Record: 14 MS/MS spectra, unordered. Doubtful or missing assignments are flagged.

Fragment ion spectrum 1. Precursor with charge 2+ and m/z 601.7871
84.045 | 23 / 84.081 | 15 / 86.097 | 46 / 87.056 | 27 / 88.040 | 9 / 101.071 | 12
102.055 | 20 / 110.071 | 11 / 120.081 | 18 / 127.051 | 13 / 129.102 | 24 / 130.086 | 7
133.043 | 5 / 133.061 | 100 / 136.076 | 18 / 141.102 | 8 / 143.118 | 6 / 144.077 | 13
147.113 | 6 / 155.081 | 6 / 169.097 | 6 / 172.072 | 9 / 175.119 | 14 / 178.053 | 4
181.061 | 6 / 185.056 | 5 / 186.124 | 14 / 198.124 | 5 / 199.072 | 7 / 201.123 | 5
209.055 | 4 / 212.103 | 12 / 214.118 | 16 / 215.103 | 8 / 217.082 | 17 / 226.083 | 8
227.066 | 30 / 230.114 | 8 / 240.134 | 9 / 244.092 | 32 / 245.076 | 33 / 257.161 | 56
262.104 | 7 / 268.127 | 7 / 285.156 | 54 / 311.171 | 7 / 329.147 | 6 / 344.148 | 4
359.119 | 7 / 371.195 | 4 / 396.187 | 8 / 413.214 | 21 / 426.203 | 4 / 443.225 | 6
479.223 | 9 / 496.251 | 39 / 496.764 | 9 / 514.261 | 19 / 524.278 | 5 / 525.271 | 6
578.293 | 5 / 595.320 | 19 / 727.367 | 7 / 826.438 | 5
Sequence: [Carbamidomethyl]-NLQTVNVDEN
Confidence in the match: 90%
Intensity explained: 69%
What each peak is: y1 133.06, y2 262.10, b1 172.07, b2 285.16, b3 413.21, b4 514.26, b6 727.37, b7 826.44, y2-H2O 244.09, y2-NH3 245.08, y3-H2O 359.12, b2-NH3 268.13, b3-NH3 396.19, b4-H2O 496.25, b5-H2O 595.32, a1 144.08, a2 257.16, int VN-CO 186.12, int TV 201.12, int QT-H2O 212.10, int VN 214.12, int VD 215.10, int QT 230.11, int NVD 329.15, int VDE 344.15, int QTVN 443.23, E-H2O immonium 84.05, L/I immonium 86.10, N immonium 87.06, D immonium 88.04, Q immonium 101.07, E immonium 102.06

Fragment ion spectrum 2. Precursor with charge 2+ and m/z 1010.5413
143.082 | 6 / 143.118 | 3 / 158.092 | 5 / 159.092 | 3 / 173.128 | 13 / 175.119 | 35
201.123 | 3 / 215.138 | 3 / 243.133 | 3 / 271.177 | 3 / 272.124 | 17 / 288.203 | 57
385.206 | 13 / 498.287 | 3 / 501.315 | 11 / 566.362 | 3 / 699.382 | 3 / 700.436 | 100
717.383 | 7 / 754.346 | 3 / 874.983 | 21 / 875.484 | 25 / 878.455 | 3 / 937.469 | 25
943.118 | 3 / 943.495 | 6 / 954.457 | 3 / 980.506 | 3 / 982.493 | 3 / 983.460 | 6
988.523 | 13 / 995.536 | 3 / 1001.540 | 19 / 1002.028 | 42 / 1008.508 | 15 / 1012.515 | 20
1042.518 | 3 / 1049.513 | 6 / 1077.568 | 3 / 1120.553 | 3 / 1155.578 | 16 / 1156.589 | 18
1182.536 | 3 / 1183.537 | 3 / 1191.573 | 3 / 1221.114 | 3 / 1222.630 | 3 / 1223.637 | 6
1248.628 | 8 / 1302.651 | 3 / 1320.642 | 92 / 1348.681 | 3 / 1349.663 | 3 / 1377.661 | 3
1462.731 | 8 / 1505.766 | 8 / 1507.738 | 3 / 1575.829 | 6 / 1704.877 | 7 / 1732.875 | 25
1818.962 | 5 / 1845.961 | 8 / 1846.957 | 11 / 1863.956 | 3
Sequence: unidentified

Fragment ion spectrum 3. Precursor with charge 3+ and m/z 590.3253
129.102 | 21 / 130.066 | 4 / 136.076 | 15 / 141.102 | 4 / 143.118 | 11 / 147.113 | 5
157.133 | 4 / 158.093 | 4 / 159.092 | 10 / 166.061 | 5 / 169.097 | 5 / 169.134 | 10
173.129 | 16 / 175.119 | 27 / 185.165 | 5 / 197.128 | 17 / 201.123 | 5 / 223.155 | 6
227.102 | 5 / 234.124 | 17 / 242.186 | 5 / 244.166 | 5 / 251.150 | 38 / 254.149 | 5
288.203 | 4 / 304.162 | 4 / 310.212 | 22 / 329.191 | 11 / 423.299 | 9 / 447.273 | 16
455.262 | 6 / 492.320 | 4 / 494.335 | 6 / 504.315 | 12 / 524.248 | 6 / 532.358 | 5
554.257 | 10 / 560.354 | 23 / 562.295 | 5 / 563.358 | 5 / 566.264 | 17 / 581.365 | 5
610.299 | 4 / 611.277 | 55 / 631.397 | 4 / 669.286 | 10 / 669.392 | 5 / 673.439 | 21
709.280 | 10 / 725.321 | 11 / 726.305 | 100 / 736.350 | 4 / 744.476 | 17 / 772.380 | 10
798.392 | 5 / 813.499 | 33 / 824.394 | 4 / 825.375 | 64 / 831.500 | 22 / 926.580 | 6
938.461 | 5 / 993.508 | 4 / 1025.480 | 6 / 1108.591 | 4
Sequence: LHPVILASIVDSYE[Carbamidomethyl]R
Confidence in the match: 50%
Alternative assignments: LHPVILASIVD[Carbamidomethyl]SYER - 10%
Localization is not certain.
What each peak is, assuming the first: y1 175.12, y3 524.25, y4 611.28, y5 726.31, y6 825.38, y7 938.46, y8 1025.48, b2 251.15, b4 447.27, b5 560.35, b6 673.44, b7 744.48, b8 831.50, y1-NH3 158.09, y5-NH3 709.28, b8-H2O 813.50, b9-H2O 926.58, a2 223.16, a5 532.36, int PV-CO 169.13, int SI-CO 173.13, int PV 197.13, int SI 201.12, int PVI 310.21, int PVIL 423.30, int PVILA 494.34, int PVILAS 581.37, Y immonium 136.08

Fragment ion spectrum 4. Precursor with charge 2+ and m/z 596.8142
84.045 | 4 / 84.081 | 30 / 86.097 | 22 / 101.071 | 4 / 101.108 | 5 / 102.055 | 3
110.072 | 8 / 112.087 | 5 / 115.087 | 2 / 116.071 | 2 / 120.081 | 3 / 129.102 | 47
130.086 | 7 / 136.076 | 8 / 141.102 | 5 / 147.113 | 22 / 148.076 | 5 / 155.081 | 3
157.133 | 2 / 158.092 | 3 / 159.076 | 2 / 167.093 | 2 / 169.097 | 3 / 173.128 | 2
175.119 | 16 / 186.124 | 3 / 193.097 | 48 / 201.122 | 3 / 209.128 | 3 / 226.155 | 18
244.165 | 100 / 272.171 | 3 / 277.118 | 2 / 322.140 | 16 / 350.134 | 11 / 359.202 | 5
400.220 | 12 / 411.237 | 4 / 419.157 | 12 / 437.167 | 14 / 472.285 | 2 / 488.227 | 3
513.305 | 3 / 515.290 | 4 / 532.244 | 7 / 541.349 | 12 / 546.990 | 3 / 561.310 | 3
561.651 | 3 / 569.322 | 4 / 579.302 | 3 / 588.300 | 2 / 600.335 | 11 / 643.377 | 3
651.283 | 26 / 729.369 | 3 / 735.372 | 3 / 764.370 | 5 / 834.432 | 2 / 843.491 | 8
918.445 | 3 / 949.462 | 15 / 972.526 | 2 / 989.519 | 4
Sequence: [Carbamidomethyl]-YESLKGVDPK
Confidence in the match: 75%
What each peak is: y1 147.11, y2 244.17, y6 643.38, y8 843.49, b2 350.13, b3 437.17, b6 735.37, b7 834.43, b8 949.46, y1-H2O 129.10, y1-NH3 130.09, y2-H2O 226.16, b3-H2O 419.16, b4-H2O 532.24, a1 193.10, a2 322.14, precursor-NH3^2+ 588.30, int SL-CO 173.13, int KG 186.12, int SL 201.12, int KGVD 400.22, E-H2O immonium 84.05, K-NH3 immonium 84.08, L/I immonium 86.10, K immonium 101.11, E immonium 102.06, Y immonium 136.08

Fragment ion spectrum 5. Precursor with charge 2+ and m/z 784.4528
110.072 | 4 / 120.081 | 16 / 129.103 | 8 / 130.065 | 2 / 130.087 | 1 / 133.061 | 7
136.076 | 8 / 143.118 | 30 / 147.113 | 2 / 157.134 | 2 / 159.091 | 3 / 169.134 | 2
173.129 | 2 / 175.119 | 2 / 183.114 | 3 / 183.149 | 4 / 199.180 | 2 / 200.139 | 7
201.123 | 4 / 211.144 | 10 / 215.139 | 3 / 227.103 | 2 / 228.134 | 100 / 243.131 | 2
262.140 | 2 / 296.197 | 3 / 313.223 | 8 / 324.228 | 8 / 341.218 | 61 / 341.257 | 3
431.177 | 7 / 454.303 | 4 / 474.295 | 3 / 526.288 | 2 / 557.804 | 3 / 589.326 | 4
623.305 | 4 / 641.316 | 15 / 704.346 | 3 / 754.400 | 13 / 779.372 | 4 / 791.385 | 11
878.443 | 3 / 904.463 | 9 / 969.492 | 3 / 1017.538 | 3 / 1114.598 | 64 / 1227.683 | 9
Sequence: [Carbamidomethyl]-LGLIPLISDDIVDK
Confidence in the match: 70%
What each peak is: y1 147.11, y2 262.14, y4 474.30, y5 589.33, y6 704.35, y7 791.39, y8 904.46, y9 1017.54, y10 1114.60, y10^2+ 557.80, y11 1227.68, b2 228.13, b3 341.22, b4 454.30, y1-H2O 129.10, y1-NH3 130.09, a1 143.12, a2 200.14, a3 313.22, int IS-CO 173.13, int IS-H2O 183.11, int IP-CO 183.15, int IS 201.12, int IP 211.14, int LIP 324.23, int ISDD 431.18, int PLISD 526.29, int PLISDD 641.32

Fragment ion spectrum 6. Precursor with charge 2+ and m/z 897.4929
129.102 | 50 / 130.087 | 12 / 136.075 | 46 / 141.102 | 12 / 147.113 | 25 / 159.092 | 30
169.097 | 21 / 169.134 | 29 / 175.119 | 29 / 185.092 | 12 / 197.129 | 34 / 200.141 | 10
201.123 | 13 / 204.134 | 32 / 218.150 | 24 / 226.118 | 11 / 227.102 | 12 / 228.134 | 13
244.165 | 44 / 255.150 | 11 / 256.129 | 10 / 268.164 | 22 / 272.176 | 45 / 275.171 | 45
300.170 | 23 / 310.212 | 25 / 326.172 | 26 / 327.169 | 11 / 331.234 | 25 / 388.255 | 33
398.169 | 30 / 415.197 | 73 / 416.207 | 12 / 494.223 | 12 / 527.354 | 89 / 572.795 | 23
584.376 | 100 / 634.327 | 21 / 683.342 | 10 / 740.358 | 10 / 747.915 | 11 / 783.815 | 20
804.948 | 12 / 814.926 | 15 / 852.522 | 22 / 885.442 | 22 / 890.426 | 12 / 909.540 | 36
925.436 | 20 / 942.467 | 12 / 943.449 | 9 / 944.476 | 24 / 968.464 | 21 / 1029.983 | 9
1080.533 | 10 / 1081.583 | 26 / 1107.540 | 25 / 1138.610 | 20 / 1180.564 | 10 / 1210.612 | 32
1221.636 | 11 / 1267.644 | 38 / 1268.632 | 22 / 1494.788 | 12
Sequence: WLDLK[Carbamidomethyl]DNPLDPVLAK
Confidence in the match: 30%
Alternative assignments: WLDLKD[Carbamidomethyl]NPLDPVLAK - 25%; WLDLKDNPLD[Carbamidomethyl]PVLAK - 10%
Localization is not certain.
What each peak is, assuming the first: y1 147.11, y2 218.15, y3 331.23, y5 527.35, y8 852.52, y10 1081.58, y13^2+ 747.92, b2 300.17, b3 415.20, b7 942.47, b10 1267.64, b10^2+ 634.33, y1-H2O 129.10, y1-NH3 130.09, y2-H2O 200.14, y2-NH3 201.12, b7-NH3 925.44, a2 272.18, int PVL 310.21, int PLD 326.17, W immonium 159.09

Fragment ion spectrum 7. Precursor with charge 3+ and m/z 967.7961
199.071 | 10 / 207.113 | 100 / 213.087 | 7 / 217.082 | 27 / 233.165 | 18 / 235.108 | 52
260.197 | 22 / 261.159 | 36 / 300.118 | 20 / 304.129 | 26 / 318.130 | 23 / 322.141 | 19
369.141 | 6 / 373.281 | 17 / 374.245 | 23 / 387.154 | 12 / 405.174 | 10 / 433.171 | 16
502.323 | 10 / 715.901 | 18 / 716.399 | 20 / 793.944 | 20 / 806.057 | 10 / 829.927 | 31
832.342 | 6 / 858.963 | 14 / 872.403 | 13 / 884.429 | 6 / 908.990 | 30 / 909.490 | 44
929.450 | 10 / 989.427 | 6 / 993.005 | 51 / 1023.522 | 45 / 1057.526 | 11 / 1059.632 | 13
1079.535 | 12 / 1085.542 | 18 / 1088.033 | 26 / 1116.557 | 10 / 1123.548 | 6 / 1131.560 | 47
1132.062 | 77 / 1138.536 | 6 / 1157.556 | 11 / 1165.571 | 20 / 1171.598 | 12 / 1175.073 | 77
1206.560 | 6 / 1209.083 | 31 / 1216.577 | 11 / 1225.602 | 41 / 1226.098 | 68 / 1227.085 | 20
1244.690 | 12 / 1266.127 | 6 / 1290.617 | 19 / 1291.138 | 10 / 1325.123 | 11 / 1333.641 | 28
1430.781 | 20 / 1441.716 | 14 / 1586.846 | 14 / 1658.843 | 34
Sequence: SFSETSSENDTEGVSVADREASLELIK with an M+1 precursor
Confidence in the match: 99%
Intensity explained: 65%
What each peak is: y2 260.20, y3 373.28, y4 502.32, y11 1244.69, y13 1430.78, y13^2+ 715.90, y15^2+ 793.94, y17^2+ 908.99, y19^2+ 1023.52, y20^2+ 1088.03, y21^2+ 1131.56, y22^2+ 1175.07, y23^2+ 1225.60, y25^2+ 1333.64, b2 235.11, b3 322.14, y20-NH3^2+ 1079.54, y23-H2O^2+ 1216.58, y25-NH3^2+ 1325.12, b3-H2O 304.13, b4-H2O 433.17, a2 207.11, int SE-H2O 199.07, int SE 217.08, int SET-H2O 300.12, int SET 318.13, y13^2+ M+1 716.40, y17^2+ M+1 909.49, y21^2+ M+1 1132.06, y23^2+ M+1 1226.10

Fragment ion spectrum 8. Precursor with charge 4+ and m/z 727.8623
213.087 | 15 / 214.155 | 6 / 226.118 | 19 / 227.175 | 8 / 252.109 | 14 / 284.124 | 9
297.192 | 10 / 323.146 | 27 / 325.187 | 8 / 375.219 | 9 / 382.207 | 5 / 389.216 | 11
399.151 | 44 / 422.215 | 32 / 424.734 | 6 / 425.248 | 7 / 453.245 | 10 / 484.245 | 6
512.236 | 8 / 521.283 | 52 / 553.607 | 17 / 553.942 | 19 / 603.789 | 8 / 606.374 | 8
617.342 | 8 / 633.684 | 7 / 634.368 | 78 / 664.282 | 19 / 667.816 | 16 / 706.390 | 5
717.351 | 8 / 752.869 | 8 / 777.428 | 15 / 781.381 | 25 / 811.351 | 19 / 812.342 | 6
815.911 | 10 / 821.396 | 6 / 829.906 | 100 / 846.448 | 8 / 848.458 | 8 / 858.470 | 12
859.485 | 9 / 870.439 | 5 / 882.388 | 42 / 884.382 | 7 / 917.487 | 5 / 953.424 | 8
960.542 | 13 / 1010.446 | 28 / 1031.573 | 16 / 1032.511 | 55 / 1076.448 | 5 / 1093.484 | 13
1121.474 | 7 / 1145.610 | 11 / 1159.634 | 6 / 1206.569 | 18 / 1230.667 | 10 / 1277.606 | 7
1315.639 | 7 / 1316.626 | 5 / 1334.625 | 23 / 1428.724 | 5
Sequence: no confident match

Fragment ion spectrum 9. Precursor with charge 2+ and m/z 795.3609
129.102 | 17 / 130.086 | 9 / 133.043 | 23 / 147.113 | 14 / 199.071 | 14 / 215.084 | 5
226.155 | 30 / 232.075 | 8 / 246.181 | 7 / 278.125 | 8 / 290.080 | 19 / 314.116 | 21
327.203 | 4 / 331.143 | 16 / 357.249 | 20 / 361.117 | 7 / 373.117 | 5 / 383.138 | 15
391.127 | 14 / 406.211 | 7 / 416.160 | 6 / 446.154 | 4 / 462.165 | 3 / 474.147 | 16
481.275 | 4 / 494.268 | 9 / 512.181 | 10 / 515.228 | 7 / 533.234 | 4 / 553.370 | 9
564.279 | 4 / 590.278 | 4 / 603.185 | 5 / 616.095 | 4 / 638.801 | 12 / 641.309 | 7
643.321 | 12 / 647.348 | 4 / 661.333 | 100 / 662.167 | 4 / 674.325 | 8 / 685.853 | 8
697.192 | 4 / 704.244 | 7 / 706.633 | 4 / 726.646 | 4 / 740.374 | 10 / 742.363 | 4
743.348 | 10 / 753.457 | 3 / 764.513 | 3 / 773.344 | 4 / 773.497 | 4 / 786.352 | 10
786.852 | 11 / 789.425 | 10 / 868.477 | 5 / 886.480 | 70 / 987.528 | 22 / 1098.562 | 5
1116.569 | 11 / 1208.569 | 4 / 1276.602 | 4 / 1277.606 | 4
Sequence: C[Pyro-carbamidomethyl]VAC[Carbamidomethyl]ETPKPGTC[Carbamidomethyl]VK
Confidence in the match: 75%
What each peak is: y1 147.11, y2 246.18, y3 406.21, y5 564.28, y6 661.33, y7 789.43, y8 886.48, y9 987.53, y9^2+ 494.27, y10 1116.57, y11 1276.60, y11^2+ 638.80, y12^2+ 674.33, b3 314.12, b4 474.15, b5 603.19, y1-H2O 129.10, y1-NH3 130.09, y6-H2O 643.32, y8-H2O 868.48, y10-H2O 1098.56, a2 215.08, a4 446.15, precursor-H2O^2+ 786.35, precursor-NH3^2+ 786.85, int PK 226.16, int AC[Carbamidomethyl] 232.08, int C[Carbamidomethyl]E 290.08, int TPK 327.20, int VAC[Carbamidomethyl] 331.14, int AC[Carbamidomethyl]E 361.12, int C[Carbamidomethyl]ET-H2O 373.12, int C[Carbamidomethyl]ET 391.13, int PGTC[Carbamidomethyl] 416.16, int AC[Carbamidomethyl]ET 462.17, int PKPGT 481.28, int PGTC[Carbamidomethyl]V 515.23, int PKPGTC[Carbamidomethyl] 641.31, C(cam) immonium 133.04, y11 M+1 1277.61

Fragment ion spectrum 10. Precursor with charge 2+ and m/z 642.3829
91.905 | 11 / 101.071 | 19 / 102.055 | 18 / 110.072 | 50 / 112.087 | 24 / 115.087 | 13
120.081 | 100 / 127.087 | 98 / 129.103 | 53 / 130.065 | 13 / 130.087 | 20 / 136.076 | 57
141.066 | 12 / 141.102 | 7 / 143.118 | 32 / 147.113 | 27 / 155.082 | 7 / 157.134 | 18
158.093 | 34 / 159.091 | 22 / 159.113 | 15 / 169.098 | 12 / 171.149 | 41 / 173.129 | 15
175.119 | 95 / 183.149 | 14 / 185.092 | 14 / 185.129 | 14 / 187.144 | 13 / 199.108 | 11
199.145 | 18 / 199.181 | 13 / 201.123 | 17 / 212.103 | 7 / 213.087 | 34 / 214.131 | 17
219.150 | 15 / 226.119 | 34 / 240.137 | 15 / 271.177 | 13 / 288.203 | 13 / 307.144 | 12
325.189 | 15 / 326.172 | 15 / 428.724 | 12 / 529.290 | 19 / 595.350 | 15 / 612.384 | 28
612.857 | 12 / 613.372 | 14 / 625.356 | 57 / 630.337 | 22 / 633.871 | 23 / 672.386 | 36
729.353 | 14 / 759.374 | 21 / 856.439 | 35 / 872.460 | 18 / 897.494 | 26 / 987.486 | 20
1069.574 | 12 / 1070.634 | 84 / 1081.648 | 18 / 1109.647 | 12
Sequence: [Carbamidomethyl]-RPFTIPQVLR
Confidence in the match: 85%
Intensity explained: 35%
What each peak is: y1 175.12, y2 288.20, y5 612.38, y9 1070.63, b1 214.13, b5 672.39, b7 897.49, b9 1109.65, y1-NH3 158.09, y2-NH3 271.18, y5-NH3 595.35, a9 1081.65, precursor-NH3^2+ 633.87, int PQV 325.19, Q immonium 101.07, R-NH3 immonium 112.09, F immonium 120.08

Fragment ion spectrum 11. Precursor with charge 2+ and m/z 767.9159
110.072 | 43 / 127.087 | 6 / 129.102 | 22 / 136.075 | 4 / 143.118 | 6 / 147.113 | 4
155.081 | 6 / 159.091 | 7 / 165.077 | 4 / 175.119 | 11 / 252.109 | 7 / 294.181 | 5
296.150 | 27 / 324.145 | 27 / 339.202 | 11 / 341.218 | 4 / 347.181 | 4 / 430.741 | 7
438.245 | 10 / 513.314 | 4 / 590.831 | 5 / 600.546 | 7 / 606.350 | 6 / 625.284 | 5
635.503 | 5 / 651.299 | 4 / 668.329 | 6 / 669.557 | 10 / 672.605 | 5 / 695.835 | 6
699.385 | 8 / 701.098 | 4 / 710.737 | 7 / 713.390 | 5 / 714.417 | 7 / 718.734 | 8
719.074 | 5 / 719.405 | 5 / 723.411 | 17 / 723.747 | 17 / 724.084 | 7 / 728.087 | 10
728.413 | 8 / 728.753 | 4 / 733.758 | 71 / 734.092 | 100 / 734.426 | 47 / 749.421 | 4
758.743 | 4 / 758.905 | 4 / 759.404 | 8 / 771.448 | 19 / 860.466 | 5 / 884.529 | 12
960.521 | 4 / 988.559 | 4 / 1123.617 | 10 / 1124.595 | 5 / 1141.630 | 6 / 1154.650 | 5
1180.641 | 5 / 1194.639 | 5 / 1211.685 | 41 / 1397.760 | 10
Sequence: HWGGNVLGPK[Carbamidomethyl]SVAR
Confidence in the match: 70%
What each peak is: y1 175.12, y7 771.45, y8 884.53, y12 1211.69, y12^2+ 606.35, y13 1397.76, y13^2+ 699.39, b2 324.15, b6 651.30, a2 296.15, precursor-H2O^2+ 758.91, precursor-NH3^2+ 759.40, H immonium 110.07, W immonium 159.09

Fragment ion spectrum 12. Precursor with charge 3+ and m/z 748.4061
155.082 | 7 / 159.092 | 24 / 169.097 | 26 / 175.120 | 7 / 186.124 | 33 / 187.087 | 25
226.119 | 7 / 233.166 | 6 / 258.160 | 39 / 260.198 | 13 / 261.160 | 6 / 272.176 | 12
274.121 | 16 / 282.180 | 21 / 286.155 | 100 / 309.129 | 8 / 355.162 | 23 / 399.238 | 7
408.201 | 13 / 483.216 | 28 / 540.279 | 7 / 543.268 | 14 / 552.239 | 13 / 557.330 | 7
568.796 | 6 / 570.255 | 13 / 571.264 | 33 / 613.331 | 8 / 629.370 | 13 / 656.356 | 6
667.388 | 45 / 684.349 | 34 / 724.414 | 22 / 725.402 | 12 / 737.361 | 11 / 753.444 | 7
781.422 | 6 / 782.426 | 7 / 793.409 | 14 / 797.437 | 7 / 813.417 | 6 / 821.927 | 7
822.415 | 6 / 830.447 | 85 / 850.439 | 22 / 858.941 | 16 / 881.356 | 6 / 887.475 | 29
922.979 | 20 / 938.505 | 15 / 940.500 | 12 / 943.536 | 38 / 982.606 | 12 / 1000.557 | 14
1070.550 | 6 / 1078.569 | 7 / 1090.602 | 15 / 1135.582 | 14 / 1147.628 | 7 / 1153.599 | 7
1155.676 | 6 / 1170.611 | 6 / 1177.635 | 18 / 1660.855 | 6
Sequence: VWIKPGAE[Carbamidomethyl]QSFLYGNHVLK
Confidence in the match: 65%
Alternative assignments: VWIK[Carbamidomethyl]PGAEQSFLYGNHVLK - 5%
Localization is not certain.
What each peak is, assuming the first: y2 260.20, y6 667.39, y7 830.45, y8 943.54, y9 1090.60, y10 1177.64, y15^2+ 858.94, y16^2+ 922.98, b2 286.16, b3 399.24, b8 938.51, b10 1153.60, y7-NH3 813.42, b10-H2O 1135.58, b10-NH3^2+ 568.80, a2 258.16, int PG 155.08, int PGA 226.12, int FL-CO 233.17, int FL 261.16, int GNH 309.13, int GNHV 408.20, W immonium 159.09

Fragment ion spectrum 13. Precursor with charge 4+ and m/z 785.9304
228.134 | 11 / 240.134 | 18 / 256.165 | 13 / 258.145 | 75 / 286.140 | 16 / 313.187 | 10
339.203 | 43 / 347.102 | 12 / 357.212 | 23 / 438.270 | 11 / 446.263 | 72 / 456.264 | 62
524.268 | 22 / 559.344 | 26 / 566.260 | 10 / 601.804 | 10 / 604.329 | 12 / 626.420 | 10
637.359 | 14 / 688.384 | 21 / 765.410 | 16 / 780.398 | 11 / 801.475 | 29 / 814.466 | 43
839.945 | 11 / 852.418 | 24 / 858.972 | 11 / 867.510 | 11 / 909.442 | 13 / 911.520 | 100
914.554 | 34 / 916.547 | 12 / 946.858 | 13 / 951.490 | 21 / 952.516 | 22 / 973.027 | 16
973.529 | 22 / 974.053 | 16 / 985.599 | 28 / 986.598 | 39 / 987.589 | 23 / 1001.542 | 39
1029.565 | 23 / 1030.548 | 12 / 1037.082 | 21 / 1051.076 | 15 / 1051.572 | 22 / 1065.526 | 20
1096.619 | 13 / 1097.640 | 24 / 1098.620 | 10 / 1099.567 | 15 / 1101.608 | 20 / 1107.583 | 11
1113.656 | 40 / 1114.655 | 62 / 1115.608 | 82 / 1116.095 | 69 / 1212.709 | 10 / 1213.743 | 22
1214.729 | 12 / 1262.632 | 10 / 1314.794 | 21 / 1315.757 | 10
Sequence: [Carbamidomethyl]-DLPRPSEVNETILRPLNVEPPLTDLQK
Confidence in the match: 20%
Alternative assignments: D[Carbamidomethyl]LPRPSEVNETILRPLNVEPPLTDLQK - 10%
Localization is not certain.
What each peak is, assuming the first: y5 604.33, y7 814.47, y8 911.52, y8^2+ 456.26, y17^2+ 974.05, y25^3+ 952.52, b2 286.14, b7 852.42, b8 951.49, b9 1065.53, b17^2+ 1001.54, b18^2+ 1051.08, b19^2+ 1115.61, b9-H2O^2+ 524.27, a2 258.15, int PPLTDL 637.36, b18^2+ M+1 1051.57

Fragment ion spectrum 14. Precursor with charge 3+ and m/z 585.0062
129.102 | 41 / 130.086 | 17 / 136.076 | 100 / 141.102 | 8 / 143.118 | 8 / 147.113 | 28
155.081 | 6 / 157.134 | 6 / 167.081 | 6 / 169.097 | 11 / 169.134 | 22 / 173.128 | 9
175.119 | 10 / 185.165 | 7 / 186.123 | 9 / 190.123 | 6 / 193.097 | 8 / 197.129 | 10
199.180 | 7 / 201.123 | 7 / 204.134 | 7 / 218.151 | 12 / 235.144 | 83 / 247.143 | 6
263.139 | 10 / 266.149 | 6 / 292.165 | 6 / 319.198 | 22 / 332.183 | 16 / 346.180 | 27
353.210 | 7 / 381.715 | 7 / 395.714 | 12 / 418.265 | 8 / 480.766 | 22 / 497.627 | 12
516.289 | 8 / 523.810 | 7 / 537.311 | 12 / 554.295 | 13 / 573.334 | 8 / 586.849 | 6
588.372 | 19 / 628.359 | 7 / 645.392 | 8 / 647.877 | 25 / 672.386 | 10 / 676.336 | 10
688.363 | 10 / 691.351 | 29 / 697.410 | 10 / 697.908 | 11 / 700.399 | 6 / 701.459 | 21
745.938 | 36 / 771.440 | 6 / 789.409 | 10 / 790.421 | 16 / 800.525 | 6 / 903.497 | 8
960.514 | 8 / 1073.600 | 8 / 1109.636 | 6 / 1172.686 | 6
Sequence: YVPVK[Carbamidomethyl]GDHVIGIVTAK
Confidence in the match: 55%
Alternative assignments: YVPVKGDH[Carbamidomethyl]VIGIVTAK - 15%; YVPVKGD[Carbamidomethyl]HVIGIVTAK - 5%
Localization is not certain.
What each peak is, assuming the first: y1 147.11, y2 218.15, y3 319.20, y4 418.27, y6 588.37, y7 701.46, y8 800.53, y11 1109.64, y12^2+ 647.88, y13^2+ 697.41, y14^2+ 745.94, y14^3+ 497.63, b2 263.14, y1-H2O 129.10, y1-NH3 130.09, y2-NH3 201.12, a2 235.14, int VP-CO 169.13, int VP 197.13, int PVK[Carbamidomethyl]GD 554.30, int PVK[Carbamidomethyl]GDH 691.35, Y immonium 136.08, y13^2+ M+1 697.91

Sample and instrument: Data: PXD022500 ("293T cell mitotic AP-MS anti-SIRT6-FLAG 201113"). The sample under study is from Homo sapiens. Paclitaxel-arrested 293T cells lysed, anti-FLAG immunoprecipitation, SDS-PAGE, in-gel tryptic digestion; nano-LC C18 120 min gradient, Q Exactive HF-X DDA, ion trap CID MS/MS; Sequest HT/Proteome Discoverer and SAINT scoring. Experimental condition: strain: HEK293T; material: cells; treatment: paclitaxel (mitotic arrest); time: mitosis; medium: DMEM with 10% fetal bovine serum; extract: anti-FLAG immunoprecipitation, in-gel digest. Proteolytic enzyme: trypsin. Which fragmentation method? HCD.